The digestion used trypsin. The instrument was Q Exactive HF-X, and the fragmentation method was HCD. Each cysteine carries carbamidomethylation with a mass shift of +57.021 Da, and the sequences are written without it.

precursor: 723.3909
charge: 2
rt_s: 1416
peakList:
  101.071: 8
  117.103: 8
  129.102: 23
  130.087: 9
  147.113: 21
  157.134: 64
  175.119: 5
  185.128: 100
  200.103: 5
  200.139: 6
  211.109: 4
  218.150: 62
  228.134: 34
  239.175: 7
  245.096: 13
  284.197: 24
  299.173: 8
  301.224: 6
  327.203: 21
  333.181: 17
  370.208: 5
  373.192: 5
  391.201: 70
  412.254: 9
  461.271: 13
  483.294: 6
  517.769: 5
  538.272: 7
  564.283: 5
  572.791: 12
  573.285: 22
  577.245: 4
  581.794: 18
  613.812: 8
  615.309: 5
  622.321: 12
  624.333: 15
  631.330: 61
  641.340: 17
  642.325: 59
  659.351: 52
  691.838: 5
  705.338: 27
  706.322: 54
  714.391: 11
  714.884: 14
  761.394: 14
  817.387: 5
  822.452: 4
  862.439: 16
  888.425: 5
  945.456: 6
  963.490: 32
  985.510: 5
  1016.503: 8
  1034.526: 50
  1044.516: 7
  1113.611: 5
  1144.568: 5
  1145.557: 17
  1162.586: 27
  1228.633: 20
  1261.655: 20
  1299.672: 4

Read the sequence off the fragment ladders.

The precursor, m/z 723.3909 with charge state 2+, has neutral mass 1444.767 Da.

We read the y series from the C-terminus, starting from water plus a proton (19.018):
y1 147.113: +128.095 = K
y2 218.150: +71.037 = A
y3 333.181: +115.031 = D
y4 461.271: +128.090 = K
y5 624.333: +163.062 = Y
y6 761.394: +137.061 = H
y7 862.439: +101.045 = T
y8 963.490: +101.051 = T
y9 1034.526: +71.036 = A
y10 1162.586: +128.060 = Q
y11 1261.655: +99.069 = V
From the last y ion up to MH+: 184.12 = a gap that may be A + L/I (this step gives no order)

Stepping through the b ions from the N-terminus, beginning from a proton (1.007):
b2 185.128: +184.121 = a gap that may be A + L/I (this step gives no order)
b3 284.197: +99.069 = V
b4 412.254: +128.057 = Q
b5 483.294: +71.040 = A
b(n) 822.452: +339.158 = a stretch of undetermined residues
b(n) 985.510: +163.058 = Y
b(n) 1113.611: +128.101 = K
b(n) 1228.633: +115.022 = D
b(n) 1299.672: +71.039 = A
From the end of the b ladder to the whole peptide (MH+, less water): 128.09 = K

Partial sequence: (184.121 Da)VQATTHYKDAK.

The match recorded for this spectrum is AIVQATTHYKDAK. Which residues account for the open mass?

184.121: AI, 184.121 by calculation
The peptide's calculated mass is 1444.767 Da.

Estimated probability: 0.99
Fragment annotation: 101.07: Imm-Q; 129.10: y1-H2O; 130.09: y1-NH3; 147.11: y1; 157.13: a2; 185.13: b2; 200.10: internal QA; 200.14: y2-H2O; 218.15: y2; 228.13: internal VQ; 284.20: b3; 299.17: internal VQA; 333.18: y3; 412.25: b4; 461.27: y4; 483.29: b5; 517.77: y9 2+; 572.79: y10-H2O 2+; 573.29: y10-NH3 2+; 581.79: y10 2+; 622.32: y11-H2O 2+; 624.33: y5; 631.33: y11 2+; 714.39: parent-H2O 2+; 714.88: parent-NH3 2+; 761.39: y6; 822.45: b8; 862.44: y7; 963.49: y8; 985.51: b9; 1034.53: y9; 1113.61: b10; 1144.57: y10-H2O; 1145.56: y10-NH3; 1162.59: y10; 1228.63: b11; 1261.66: y11; 1299.67: b12